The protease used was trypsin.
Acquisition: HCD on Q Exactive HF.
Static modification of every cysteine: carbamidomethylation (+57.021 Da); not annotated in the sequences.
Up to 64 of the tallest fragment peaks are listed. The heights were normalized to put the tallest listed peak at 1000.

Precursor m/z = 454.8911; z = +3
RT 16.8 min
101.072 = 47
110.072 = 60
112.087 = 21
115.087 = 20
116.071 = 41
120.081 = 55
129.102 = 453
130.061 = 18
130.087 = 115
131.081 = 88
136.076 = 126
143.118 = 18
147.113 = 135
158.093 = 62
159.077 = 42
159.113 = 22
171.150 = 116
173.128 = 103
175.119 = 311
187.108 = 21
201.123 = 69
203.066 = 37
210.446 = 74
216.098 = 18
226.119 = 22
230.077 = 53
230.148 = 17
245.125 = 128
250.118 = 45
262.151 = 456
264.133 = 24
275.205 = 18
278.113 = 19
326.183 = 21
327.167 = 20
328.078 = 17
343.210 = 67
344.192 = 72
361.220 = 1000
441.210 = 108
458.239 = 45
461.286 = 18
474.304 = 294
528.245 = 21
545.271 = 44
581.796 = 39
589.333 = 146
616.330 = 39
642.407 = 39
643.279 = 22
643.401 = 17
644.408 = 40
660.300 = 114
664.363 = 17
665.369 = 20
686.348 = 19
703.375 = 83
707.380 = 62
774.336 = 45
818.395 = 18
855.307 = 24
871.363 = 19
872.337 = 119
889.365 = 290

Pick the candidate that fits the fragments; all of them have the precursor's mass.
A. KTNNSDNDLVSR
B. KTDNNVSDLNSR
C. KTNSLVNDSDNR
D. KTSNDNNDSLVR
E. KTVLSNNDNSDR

A, KTNNSDNDLVSR.

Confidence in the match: 0.99
Peaks accounted for:
m/z 361.220: y3
m/z 262.151: y2
m/z 175.119: y1
m/z 474.304: y4
m/z 889.365: b8
m/z 589.333: y5
m/z 245.125: y2-NH3
m/z 872.337: b8-NH3
m/z 660.300: b6
m/z 441.210: b4-NH3
m/z 703.375: y6
m/z 344.192: b3
m/z 343.210: y3-H2O
m/z 158.093: y1-NH3
m/z 230.077: internal-DN
m/z 458.239: b4
m/z 774.336: b7
m/z 545.271: b5
m/z 203.066: internal-SD
m/z 264.133: b5-H2O++
m/z 643.279: b6-NH3
m/z 159.113: internal-VS-CO
m/z 112.087: imm R-NH3
m/z 528.245: b5-NH3
m/z 326.183: b3-H2O
m/z 187.108: internal-VS
m/z 327.167: b3-NH3
m/z 686.348: y6-NH3
m/z 871.363: b8-H2O
m/z 818.395: y7
m/z 216.098: internal-TN
m/z 230.148: b2